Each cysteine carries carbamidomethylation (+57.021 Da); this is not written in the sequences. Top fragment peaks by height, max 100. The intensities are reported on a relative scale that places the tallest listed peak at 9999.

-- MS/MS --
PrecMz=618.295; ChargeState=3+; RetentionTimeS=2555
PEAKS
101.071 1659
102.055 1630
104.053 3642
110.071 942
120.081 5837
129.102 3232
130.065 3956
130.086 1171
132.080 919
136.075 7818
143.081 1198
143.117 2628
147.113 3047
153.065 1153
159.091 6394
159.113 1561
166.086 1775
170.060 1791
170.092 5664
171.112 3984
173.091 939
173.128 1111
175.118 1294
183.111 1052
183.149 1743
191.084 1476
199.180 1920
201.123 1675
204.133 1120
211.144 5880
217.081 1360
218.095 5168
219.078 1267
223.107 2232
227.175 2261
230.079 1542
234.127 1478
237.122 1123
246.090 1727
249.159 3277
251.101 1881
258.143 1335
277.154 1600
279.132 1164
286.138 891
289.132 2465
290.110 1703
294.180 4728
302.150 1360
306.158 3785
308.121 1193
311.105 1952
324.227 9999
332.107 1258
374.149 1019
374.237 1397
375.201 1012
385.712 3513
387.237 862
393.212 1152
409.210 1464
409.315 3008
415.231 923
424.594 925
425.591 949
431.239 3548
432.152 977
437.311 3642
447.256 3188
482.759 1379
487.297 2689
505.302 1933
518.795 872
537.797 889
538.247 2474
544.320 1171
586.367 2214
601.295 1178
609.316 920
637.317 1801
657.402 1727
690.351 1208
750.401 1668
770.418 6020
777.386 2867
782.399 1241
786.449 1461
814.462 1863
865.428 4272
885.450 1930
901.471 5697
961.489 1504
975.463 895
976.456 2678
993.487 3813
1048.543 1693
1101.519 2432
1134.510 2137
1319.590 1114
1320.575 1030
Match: LGSYLSMSEDPEIHFK
ID confidence: secure, 99%
Alternatives: none
Formula: C83H125N19O27S | Monoisotopic mass: 1851.8713 Da | Explained intensity: 28% | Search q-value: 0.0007 | Precursor neutral mass: 1851.863 Da | Peptide ends: one end was not made by the enzyme
Assigned peaks: {"102.06": "E immonium", "104.05": "M immonium", "110.07": "H immonium", "120.08": "F immonium", "129.10": "y1-H2O", "130.09": "y1-NH3", "136.08": "Y immonium", "143.12": "a2", "147.11": "y1", "171.11": "b2", "258.14": "b3", "277.15": "y2-NH3", "294.18": "y2", "308.12": "internal GSY", "332.11": "internal SED", "385.71": "y6²⁺", "431.24": "y3", "544.32": "y4", "770.42": "y6", "885.45": "y7", "1101.52": "y9", "1319.59": "y11"}

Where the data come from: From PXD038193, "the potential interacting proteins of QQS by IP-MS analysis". Species: Arabidopsis thaliana. Experimental condition: material: anthers; time: flower stage 12-15; genotype: QQS overexpression (35S:QQS-Flag); extract: anti-FLAG immunoprecipitation. Digested with trypsin. Acquisition details: instrument LTQ, fragmentation HCD.